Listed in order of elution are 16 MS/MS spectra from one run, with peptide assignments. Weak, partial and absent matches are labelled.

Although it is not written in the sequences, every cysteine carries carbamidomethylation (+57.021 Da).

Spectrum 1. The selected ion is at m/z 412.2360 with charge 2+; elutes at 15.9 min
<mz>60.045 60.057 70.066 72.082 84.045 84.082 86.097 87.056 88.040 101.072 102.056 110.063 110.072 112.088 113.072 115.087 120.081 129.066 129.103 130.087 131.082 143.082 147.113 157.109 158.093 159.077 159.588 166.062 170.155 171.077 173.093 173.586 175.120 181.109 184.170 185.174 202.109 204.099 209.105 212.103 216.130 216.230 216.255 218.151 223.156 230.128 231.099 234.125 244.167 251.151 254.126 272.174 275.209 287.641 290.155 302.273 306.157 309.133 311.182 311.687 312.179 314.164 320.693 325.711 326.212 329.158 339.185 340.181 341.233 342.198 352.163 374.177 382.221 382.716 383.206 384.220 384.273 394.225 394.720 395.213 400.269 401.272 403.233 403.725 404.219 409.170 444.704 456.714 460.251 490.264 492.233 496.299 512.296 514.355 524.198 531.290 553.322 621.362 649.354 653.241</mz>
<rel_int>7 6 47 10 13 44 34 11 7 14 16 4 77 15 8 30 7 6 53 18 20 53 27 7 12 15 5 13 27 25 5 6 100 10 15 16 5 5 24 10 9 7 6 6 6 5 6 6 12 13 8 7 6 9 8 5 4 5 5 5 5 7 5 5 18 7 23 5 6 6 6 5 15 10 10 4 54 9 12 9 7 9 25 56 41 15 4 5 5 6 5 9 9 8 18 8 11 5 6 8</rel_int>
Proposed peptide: no confident match
Measured neutral mass: 822.457 Da

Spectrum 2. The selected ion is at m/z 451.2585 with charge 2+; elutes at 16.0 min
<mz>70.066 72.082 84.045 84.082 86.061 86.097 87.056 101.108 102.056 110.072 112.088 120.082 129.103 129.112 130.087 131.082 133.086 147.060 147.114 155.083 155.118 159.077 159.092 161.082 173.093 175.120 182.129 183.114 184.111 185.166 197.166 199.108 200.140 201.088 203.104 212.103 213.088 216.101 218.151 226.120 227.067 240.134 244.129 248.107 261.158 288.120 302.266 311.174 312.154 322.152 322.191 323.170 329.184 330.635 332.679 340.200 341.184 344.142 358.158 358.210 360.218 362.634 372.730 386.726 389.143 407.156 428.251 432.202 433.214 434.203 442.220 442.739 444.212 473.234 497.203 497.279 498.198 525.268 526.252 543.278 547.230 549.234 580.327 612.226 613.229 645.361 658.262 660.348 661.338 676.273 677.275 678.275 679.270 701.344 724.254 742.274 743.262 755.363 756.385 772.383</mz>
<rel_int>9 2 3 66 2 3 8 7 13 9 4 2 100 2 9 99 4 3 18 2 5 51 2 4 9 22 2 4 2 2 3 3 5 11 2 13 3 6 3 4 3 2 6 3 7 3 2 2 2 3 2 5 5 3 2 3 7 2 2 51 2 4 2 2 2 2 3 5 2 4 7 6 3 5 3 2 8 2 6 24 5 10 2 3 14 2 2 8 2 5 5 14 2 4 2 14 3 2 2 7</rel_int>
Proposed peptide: KAEDVLAR (prob. 0.60)
Measured neutral mass: 900.502 Da
Peak annotations: 72.082 immonium V, 84.045 immonium E-H2O, 84.082 immonium K-NH3, 86.097 immonium L/I, 101.108 a1, 102.056 immonium E, 112.088 immonium R-NH3, 175.120 y1, 182.129 b2-H2O, 183.114 b2-NH3, 200.140 b2, 311.174 b3-H2O, 312.154 b3-NH3, 329.184 b3, 444.212 b4, 525.268 b5-H2O, 526.252 b5-NH3, 543.278 b5, 756.385 y7-NH3
Probable co-eluting peptide: KAEVDPNK (2+), giving 147.114 y1, 261.158 y2, 358.210 y3, 428.251 b4, 473.234 y4, 772.383 y7

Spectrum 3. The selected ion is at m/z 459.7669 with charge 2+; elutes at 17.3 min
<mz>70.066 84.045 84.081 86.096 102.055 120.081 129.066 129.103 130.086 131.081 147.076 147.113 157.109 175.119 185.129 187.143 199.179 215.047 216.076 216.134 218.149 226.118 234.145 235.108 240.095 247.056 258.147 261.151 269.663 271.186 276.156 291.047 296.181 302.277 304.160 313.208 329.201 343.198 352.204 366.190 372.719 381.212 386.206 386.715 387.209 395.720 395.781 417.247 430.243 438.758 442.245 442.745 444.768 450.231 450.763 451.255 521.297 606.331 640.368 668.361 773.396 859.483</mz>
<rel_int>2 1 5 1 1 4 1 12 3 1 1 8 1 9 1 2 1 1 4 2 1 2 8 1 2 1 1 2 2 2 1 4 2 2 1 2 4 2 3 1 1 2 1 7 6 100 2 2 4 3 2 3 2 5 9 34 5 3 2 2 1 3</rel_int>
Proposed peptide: RRPQFSK (prob. 0.45)
Measured neutral mass: 917.519 Da
Peak annotations: 70.066 immonium P, 84.045 immonium Q-NH3, 84.081 immonium K-NH3, 120.081 immonium F, 129.103 y1-H2O, 130.086 y1-NH3, 147.113 y1, 216.134 y2-H2O, 234.145 y2, 261.151 b4-NH3++, 269.663 b4++, 296.181 b2-NH3, 313.208 b2, 343.198 b5++, 381.212 y3, 386.715 b6++, 450.763 parent-H2O++, 451.255 parent-NH3++, 521.297 b4-NH3, 606.331 y5, 668.361 b5-NH3

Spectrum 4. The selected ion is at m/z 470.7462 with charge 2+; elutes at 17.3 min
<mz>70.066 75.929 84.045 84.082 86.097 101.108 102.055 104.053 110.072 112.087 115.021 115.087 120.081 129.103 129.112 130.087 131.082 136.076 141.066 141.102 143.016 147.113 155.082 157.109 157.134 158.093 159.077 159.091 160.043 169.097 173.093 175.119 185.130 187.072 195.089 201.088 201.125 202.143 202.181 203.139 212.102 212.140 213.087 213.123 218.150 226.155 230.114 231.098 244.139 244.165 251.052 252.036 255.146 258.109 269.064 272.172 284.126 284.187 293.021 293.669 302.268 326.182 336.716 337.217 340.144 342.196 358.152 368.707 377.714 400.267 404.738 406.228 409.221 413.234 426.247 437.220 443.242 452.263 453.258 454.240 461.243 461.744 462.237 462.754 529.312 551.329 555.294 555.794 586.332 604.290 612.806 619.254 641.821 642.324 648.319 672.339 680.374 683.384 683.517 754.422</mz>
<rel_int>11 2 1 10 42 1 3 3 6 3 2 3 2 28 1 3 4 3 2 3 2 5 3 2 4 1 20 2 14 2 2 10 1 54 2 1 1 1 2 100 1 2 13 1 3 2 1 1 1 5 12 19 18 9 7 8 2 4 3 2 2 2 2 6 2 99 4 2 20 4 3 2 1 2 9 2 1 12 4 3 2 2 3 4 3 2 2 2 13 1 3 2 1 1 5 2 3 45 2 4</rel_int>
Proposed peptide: no confident match
Measured neutral mass: 939.478 Da

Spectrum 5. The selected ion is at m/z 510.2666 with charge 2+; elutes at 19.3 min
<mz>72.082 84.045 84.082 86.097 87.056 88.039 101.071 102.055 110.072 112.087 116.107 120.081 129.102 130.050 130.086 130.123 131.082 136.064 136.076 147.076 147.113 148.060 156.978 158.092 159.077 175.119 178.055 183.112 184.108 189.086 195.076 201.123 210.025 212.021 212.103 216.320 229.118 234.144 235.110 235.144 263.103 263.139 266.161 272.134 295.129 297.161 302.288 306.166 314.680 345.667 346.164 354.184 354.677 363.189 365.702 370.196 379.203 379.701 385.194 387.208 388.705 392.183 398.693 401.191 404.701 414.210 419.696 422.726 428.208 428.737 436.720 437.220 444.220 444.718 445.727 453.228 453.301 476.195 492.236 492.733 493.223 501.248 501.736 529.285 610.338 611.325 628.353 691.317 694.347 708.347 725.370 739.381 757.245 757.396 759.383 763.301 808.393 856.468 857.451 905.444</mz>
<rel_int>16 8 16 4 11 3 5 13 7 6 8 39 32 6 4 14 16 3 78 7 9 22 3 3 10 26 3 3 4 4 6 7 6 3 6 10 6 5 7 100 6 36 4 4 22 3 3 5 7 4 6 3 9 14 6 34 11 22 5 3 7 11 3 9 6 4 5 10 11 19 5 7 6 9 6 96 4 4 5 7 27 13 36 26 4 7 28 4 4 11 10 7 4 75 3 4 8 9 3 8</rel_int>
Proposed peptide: unknown
Measured neutral mass: 1018.519 Da

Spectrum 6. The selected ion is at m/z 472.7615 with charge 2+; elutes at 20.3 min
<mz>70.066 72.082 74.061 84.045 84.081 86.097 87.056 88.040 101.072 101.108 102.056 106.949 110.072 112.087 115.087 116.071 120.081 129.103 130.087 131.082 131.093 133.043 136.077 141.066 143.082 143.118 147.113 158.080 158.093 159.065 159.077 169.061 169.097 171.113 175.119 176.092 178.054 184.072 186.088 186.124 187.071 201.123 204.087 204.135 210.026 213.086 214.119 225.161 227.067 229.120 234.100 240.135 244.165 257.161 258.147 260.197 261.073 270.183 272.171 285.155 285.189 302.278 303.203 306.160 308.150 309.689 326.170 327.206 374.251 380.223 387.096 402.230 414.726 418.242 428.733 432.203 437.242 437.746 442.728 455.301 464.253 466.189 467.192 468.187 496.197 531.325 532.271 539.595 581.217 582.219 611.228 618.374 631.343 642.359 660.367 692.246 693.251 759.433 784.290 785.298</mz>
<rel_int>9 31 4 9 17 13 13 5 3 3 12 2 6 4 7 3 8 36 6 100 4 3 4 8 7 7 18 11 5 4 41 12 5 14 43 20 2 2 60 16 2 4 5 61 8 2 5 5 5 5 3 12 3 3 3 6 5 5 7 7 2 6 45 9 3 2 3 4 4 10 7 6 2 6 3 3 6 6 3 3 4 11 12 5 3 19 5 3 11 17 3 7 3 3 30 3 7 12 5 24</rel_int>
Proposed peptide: ANVEIDRK (prob. 0.90)
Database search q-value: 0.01; Measured neutral mass: 943.508 Da; Order not fixed by the main ion series: D6-R7
Peak annotations: 72.082 immonium V, 84.045 immonium E-H2O, 84.081 immonium K-NH3, 86.097 immonium L/I, 87.056 immonium N, 88.040 immonium D, 101.108 immonium K, 102.056 immonium E, 112.087 immonium R-NH3, 129.103 y1-H2O, 130.087 y1-NH3, 147.113 y1, 158.093 a2, 169.061 b2-NH3, 186.088 b2, 257.161 a3, 285.155 b3, 380.223 y6++, 418.242 y3, 428.733 y7-NH3++, 437.242 y7++, 437.746 y7++ isotope, 464.253 parent-NH3++, 531.325 y4, 642.359 y5-H2O, 660.367 y5, 759.433 y6

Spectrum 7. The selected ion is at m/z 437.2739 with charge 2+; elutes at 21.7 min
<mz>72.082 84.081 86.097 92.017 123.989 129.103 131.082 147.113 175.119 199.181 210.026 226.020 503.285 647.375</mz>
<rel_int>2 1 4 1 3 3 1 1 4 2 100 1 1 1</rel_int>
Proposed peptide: ILTGDKVK (prob. 0.65)
Measured neutral mass: 872.533 Da
Peak annotations: 72.082 immonium V, 84.081 immonium K-NH3, 86.097 immonium L/I, 129.103 y1-H2O, 147.113 y1, 199.181 a2, 647.375 y6

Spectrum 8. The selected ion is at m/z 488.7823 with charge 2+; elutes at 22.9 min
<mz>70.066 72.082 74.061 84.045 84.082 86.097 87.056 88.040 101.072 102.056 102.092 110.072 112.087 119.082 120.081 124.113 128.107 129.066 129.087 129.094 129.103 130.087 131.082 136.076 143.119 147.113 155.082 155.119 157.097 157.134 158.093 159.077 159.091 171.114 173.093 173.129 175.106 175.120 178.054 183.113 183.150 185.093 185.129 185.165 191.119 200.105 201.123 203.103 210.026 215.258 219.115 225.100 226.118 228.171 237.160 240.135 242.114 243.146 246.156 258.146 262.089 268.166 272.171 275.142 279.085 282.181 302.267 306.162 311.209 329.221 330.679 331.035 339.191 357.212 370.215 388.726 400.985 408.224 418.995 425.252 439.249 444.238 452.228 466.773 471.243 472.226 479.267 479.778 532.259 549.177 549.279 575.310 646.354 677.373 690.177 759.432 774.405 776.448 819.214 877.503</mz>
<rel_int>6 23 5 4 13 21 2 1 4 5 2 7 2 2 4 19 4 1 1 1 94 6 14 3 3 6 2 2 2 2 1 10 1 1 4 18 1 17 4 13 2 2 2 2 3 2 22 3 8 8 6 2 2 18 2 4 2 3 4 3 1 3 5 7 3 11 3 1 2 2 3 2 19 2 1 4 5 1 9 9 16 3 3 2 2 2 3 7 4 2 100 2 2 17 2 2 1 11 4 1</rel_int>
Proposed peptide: VTVKPGYGR (prob. 0.90)
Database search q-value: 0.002; Measured neutral mass: 975.550 Da; Order not fixed by the main ion series: G6-G8
Peak annotations: 70.066 immonium P, 72.082 immonium V, 74.061 immonium T, 84.082 immonium K-NH3, 112.087 immonium R-NH3, 136.076 immonium Y, 155.082 int. PG, 158.093 y1-NH3, 173.129 a2, 175.120 y1, 183.113 b2-H2O, 201.123 b2, 228.171 int. VK, 275.142 y5++, 282.181 b3-H2O, 311.209 int. TVK-H2O, 329.221 int. TVK, 330.679 y6-NH3++, 339.191 y6++, 388.726 y7++, 439.249 y8++, 452.228 y4, 479.778 parent-H2O++, 532.259 y5-NH3, 549.279 y5, 677.373 y6, 776.448 y7, 877.503 y8

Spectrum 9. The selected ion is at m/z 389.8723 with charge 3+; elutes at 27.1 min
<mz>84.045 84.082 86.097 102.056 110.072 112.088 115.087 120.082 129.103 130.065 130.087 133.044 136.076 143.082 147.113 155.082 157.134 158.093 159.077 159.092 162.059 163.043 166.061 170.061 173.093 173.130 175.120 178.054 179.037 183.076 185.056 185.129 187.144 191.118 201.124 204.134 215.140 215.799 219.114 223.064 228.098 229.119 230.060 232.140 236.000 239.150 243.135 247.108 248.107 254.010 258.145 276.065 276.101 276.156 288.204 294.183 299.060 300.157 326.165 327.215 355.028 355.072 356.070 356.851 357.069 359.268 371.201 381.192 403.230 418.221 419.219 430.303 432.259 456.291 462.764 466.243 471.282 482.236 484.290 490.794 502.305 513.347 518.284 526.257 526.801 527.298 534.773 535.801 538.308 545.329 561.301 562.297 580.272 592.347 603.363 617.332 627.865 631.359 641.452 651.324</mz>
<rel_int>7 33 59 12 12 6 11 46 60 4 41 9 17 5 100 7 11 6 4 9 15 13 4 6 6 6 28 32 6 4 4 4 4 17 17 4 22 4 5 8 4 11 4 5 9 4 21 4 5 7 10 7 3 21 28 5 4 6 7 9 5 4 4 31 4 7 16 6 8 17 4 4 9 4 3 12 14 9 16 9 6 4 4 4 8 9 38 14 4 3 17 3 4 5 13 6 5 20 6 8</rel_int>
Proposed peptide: VHRLEDWGR (prob. 0.70)
Measured neutral mass: 1166.595 Da
Peak annotations: 84.045 immonium E-H2O, 86.097 immonium L/I, 102.056 immonium E, 110.072 immonium H, 112.088 immonium R-NH3, 158.093 y1-NH3, 159.092 immonium W, 175.120 y1, 232.140 y2, 356.851 y8+++, 418.221 y3, 466.243 y7++, 526.257 y8-NH3++, 534.773 y8++

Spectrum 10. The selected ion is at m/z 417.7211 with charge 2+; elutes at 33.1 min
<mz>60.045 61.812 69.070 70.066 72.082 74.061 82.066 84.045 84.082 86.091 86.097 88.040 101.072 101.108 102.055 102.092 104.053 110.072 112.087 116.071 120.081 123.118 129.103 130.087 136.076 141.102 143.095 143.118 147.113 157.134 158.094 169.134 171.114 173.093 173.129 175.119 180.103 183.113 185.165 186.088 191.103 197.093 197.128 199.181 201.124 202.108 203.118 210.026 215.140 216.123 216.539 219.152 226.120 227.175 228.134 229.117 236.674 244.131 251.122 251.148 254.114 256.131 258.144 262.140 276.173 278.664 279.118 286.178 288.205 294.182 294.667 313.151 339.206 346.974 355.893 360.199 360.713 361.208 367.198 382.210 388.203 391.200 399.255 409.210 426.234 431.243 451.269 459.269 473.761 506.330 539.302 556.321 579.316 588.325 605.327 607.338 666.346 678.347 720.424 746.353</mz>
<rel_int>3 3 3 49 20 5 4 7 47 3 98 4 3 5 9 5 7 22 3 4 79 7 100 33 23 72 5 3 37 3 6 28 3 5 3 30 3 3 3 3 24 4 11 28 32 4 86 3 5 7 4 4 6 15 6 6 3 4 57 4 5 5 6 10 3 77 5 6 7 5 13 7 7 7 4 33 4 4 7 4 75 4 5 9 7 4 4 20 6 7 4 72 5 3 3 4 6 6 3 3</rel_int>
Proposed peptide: SQPLFDK (prob. 0.30); FMPVGQR (prob. 0.05)
Another sequence also explains some of the peaks.
Measured neutral mass: 833.428 Da
Peak annotations for the first candidate: 60.045 a1, 70.066 immonium P, 84.045 immonium Q-NH3, 84.082 immonium K-NH3, 86.097 immonium L/I, 88.040 immonium D, 101.072 immonium Q, 101.108 immonium K, 120.081 immonium F, 129.103 y1-H2O, 130.087 y1-NH3, 147.113 y1, 244.131 y2-H2O, 262.140 y2, 313.151 b3, 339.206 int. QPL, 391.200 y3-H2O, 409.210 y3, 426.234 b4

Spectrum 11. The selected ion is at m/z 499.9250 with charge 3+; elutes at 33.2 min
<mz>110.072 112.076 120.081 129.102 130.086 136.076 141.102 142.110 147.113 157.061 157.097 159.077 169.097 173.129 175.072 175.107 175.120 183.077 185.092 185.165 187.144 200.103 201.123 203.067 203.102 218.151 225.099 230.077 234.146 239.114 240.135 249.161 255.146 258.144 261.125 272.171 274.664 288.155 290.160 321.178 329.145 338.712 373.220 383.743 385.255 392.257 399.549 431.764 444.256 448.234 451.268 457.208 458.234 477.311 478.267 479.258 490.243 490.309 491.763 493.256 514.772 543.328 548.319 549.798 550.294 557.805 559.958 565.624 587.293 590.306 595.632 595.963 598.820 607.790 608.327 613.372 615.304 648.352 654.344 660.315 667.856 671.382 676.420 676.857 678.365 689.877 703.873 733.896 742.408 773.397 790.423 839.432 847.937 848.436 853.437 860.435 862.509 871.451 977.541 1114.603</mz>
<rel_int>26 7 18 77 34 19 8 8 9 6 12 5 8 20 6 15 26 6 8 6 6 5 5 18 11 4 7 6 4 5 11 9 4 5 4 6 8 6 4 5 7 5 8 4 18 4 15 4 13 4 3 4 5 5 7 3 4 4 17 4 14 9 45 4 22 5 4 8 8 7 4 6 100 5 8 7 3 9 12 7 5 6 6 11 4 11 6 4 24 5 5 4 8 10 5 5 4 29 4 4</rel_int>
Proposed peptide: SDVPALQACPQRR (prob. 0.95)
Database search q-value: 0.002; Measured neutral mass: 1496.753 Da; Order not fixed by the main ion series: S1-D2, Q7-R12
Peak annotations: 175.072 a2, 175.120 y1, 203.067 b2, 399.549 y10+++, 458.234 y7++, 514.772 y8++, 550.294 y9++, 590.306 y10-NH3++, 598.820 y10++, 648.352 y11++
Probable co-eluting peptide: KEEIDLPR (2+), giving 258.144 b2, 272.171 y2, 385.255 y3, 613.372 y5, 742.408 y6, 871.451 y7

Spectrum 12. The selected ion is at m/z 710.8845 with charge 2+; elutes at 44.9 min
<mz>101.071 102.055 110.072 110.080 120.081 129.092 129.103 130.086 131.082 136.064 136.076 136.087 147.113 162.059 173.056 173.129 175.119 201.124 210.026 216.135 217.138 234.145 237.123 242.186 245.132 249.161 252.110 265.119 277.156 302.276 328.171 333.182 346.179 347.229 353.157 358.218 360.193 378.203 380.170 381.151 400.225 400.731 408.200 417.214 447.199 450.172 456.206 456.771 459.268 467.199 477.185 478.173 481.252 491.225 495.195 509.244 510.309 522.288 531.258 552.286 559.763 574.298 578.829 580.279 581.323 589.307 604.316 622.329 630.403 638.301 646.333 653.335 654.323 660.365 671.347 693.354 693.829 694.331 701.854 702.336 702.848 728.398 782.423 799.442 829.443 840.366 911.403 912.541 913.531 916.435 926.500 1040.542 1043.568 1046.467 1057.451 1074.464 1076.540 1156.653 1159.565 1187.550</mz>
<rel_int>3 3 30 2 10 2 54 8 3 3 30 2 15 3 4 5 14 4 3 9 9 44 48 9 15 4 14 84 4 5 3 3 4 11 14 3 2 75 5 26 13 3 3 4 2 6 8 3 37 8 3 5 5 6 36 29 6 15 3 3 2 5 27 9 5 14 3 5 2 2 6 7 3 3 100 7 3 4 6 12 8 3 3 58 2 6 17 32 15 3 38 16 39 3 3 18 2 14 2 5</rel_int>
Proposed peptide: VRGSAVGTAYNLGR (prob. 0.15); MIARRFGGANATR (prob. 0.15)
Another sequence also explains some of the peaks.
Measured neutral mass: 1419.754 Da
Peak annotations for the first candidate: 136.076 immonium Y, 175.119 y1, 400.225 b4, 417.214 y8-H2O++, 459.268 y4, 574.298 y12-H2O++, 622.329 y5, 728.398 b8, 782.423 b9-NH3, 799.442 b9, 1076.540 b11
Probable co-eluting peptide: DGAHNPTFAYISK (2+), giving 147.113 y1, 173.056 b2, 234.145 y2, 347.229 y3, 381.151 b4, 495.195 b5, 829.443 y7, 840.366 b8, 911.403 b9, 926.500 y8, 1040.542 y9, 1074.464 b10, 1187.550 b11

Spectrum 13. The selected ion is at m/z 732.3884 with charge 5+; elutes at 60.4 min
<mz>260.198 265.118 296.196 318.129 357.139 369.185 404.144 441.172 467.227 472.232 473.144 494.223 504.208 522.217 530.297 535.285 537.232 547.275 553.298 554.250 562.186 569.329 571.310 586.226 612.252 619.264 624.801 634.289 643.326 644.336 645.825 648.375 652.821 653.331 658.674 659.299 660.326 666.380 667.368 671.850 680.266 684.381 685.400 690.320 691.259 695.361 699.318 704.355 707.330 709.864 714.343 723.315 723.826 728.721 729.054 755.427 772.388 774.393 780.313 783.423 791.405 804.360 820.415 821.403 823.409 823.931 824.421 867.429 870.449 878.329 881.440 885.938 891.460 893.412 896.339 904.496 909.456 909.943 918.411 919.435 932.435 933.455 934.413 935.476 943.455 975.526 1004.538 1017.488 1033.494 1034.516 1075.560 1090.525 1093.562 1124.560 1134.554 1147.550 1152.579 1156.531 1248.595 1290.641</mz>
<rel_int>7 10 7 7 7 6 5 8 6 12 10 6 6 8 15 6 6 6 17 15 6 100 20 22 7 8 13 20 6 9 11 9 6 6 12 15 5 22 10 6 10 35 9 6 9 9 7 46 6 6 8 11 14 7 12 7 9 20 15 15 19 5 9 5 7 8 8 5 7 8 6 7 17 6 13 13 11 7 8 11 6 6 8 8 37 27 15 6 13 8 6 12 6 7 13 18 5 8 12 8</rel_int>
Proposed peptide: HTKPNPM(ox)LGTPGGIVEKEAPIQASNVAIFNPQTGK (prob. 0.90)
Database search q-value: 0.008; Measured neutral mass: 3656.906 Da; Order not fixed by the main ion series: H1-L8, G9-T10, P11-G13, I14-E16, K17-A19, P20-I21, Q22-V26, P31-K35
Peak annotations: 530.297 y5, 547.275 b10++, 644.336 y6, 652.821 b13++, 658.674 b19+++, 728.721 b21+++, 729.054 b21+++ isotope, 774.393 y7-NH3, 791.405 y7, 823.409 b16++, 904.496 y8, 935.476 b8, 975.526 y9, 1093.562 b10
Probable co-eluting peptide: SETGFCVDPPDLK (2+), giving 260.198 y2, 318.129 b3, 522.217 b5, 569.329 y5, 783.423 y7, 943.455 y8, 1090.525 y9, 1147.550 y10, 1248.595 y11

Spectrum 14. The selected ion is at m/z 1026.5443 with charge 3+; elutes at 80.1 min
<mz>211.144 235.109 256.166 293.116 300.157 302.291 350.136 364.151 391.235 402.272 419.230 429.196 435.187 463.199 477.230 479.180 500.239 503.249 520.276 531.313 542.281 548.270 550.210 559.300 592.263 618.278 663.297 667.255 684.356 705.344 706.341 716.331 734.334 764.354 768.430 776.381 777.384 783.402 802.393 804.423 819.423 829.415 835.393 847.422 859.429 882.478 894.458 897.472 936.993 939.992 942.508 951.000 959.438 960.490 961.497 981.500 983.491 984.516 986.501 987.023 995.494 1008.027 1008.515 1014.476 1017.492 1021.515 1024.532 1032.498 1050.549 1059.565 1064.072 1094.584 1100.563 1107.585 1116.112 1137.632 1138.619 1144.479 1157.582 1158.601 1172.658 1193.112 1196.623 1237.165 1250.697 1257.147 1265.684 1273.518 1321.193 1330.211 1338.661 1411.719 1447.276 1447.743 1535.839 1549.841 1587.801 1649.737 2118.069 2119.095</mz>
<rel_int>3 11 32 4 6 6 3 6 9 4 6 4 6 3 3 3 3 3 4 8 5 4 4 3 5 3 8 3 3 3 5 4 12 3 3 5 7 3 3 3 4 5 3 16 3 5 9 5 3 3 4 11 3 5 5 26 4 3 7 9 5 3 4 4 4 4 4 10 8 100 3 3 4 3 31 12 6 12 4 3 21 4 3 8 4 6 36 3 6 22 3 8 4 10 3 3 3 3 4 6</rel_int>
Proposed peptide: ALAYEGELIAAADIDRLATLPTYDEAIAK (prob. 0.90)
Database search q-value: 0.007; Measured neutral mass: 3076.611 Da; Order not fixed by the main ion series: A1-A3, A10-D24, A26-K29
Peak annotations: 211.144 int. LP, 235.109 int. AY, 256.166 b3, 293.116 int. YE, 300.157 int. GEL, 350.136 int. YEG, 364.151 int. AYE, 391.235 a4, 402.272 y4, 419.230 b4, 429.196 int. EGEL, 479.180 int. YEGE, 520.276 a5, 531.313 y5, 548.270 b5, 706.341 a7, 716.331 b7-H2O, 734.334 b7, 819.423 a8, 829.415 b8-H2O, 847.422 b8, 942.508 b9-H2O, 960.490 b9, 961.497 b9 isotope, 1050.549 y20-H2O++, 1059.565 y20++, 1107.585 y21-NH3++, 1116.112 y21++, 1172.658 y22++, 1237.165 y23++, 1257.147 y24-NH3++, 1265.684 y24++, 1321.193 y25-H2O++, 1330.211 y25++, 1338.661 b25++, 1411.719 y26++, 2118.069 y20

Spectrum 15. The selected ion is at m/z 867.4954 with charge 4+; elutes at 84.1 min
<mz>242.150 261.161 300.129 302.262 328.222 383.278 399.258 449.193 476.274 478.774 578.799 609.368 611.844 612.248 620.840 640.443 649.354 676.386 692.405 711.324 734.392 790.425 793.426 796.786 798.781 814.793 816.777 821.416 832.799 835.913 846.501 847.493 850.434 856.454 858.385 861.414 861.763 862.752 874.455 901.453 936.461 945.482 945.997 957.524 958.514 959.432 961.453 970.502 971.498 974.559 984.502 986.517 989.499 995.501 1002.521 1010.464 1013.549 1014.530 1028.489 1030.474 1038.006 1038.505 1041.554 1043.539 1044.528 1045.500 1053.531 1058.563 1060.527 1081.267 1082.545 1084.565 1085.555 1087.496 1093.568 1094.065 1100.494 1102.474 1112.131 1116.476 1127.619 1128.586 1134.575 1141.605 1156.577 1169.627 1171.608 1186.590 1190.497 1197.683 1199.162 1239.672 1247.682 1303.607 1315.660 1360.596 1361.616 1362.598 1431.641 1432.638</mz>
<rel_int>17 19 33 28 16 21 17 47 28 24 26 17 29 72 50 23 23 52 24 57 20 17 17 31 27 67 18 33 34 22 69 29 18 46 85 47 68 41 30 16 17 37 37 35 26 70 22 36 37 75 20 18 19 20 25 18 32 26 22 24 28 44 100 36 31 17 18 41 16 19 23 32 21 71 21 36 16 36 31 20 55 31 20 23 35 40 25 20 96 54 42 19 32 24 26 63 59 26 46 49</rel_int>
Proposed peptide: LITAIIKPFKLDDVREALADNGVQGITVTEVK (prob. 0.90)
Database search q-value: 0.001; Measured neutral mass: 3465.952 Da; Order not fixed by the main ion series: L1-T3, I5-K10, L11-D20, N21-G22, G25-I26, T27-V28, T29-K32
Peak annotations: 328.222 b3, 399.258 b4, 476.274 y4, 478.774 y9-H2O++, 676.386 y6, 798.781 b22+++, 846.501 y8, 957.524 y9-NH3, 974.559 y9, 1112.131 b20++, 1171.608 y22++, 1197.683 b22++

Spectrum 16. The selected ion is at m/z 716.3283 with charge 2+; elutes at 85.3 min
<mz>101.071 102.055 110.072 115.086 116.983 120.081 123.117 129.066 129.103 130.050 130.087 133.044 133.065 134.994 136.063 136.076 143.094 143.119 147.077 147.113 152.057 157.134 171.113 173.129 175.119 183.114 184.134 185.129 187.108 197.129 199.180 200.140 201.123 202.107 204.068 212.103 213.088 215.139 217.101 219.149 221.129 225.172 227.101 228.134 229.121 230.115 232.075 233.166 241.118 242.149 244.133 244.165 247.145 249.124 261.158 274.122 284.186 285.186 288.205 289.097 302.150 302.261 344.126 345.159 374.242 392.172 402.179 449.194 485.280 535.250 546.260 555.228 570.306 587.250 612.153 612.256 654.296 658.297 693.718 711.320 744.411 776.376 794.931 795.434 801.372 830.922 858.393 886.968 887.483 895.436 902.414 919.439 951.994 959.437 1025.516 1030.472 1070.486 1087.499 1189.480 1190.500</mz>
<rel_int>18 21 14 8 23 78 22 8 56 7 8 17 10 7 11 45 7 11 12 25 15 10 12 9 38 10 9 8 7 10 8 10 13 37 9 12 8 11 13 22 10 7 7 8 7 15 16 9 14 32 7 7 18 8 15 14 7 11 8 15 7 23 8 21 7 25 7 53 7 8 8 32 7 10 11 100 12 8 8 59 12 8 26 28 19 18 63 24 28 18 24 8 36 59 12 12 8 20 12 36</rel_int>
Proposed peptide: ESQQTHGMMNLR (prob. 0.45)
Measured neutral mass: 1430.642 Da
Peak annotations: 101.071 immonium Q, 102.055 a1, 110.072 immonium H, 175.119 y1, 288.205 y2, 535.250 y9-H2O++, 711.320 b6, 858.393 y7, 959.437 y8, 1070.486 y9-NH3, 1087.499 y9

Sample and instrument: Digestion enzyme: trypsin. The fragmentation method was HCD, and the measurements were made on Q Exactive HF-X.